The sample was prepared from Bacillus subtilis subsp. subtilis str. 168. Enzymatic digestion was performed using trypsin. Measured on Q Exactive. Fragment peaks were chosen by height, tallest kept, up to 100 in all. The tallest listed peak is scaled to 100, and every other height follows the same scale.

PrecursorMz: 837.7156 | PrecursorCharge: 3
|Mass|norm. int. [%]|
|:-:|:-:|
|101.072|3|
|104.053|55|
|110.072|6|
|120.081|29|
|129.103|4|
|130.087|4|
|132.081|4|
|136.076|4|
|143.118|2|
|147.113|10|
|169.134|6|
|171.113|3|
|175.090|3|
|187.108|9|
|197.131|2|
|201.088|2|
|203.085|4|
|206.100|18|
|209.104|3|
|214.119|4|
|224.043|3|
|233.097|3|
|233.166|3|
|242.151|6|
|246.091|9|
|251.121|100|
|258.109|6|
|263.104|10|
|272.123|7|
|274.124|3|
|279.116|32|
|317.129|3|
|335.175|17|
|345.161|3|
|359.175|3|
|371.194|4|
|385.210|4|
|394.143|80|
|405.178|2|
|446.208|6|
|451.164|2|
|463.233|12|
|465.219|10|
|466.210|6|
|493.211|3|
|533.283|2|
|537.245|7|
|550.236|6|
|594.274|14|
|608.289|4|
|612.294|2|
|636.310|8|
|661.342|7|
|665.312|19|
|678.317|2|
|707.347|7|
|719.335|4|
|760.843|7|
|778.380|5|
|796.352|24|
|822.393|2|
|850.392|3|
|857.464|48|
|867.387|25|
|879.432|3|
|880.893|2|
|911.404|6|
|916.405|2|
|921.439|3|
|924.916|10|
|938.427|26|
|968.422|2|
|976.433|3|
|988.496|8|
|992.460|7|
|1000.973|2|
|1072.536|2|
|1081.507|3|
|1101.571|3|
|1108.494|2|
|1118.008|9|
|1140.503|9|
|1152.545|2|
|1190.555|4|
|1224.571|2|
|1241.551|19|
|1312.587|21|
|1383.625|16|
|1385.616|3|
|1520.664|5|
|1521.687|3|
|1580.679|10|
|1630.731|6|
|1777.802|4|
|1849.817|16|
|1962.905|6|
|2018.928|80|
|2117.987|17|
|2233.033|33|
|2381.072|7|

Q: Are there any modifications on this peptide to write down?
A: No, nothing to report.

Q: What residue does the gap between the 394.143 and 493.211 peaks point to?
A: Taking the difference yields 99.068, in agreement with valine (V), residue mass 99.068.

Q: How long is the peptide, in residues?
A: A total of 24 residues.

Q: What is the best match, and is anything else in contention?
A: MFDVGIAEQHAATMAAAMAMQGMK (confident)

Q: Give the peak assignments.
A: 101.072 [Q immonium], 104.053 [M immonium], 110.072 [H immonium], 120.081 [F immonium], 129.103 [y1-18], 130.087 [y1-17], 143.118 [int(GI-28)], 147.113 [y1], 171.113 [int(GI)], 175.090 [int(MA-28)], 201.088 [int(AE)], 203.085 [int(MA)], 209.104 [int(HA)], 214.119 [int(AAA)], 233.097 [int(TM)], 242.151 [int(GIA)], 251.121 [a2], 258.109 [int(EQ)], 263.104 [int(FD)], 272.123 [int(DVG)], 274.124 [int(MAA)], 279.116 [b2], 317.129 [int(MQG)], 335.175 [y3], 345.161 [int(MAAA)], 371.194 [int(GIAE)], 385.210 [int(DVGI)], 394.143 [b3], 446.208 [y4-17], 463.233 [y4], 465.219 [a4], 493.211 [b4], 550.236 [b5], 594.274 [y5], 665.312 [y6], 760.843 [y15^2], 796.352 [y7], 867.387 [y8], 916.405 [y18-17^2], 924.916 [y18^2], 938.427 [y9], 1108.494 [b22-18^2], 1140.503 [y11], 1190.555 [y23^2], 1241.551 [y12], 1312.587 [y13], 1383.625 [y14], 1630.731 [y16-18], 2018.928 [y20], 2117.987 [y21], 2233.033 [y22]

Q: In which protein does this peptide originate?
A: 1-deoxy-D-xylulose-5-phosphate synthase (dxs, P54523), residues 360 to 383.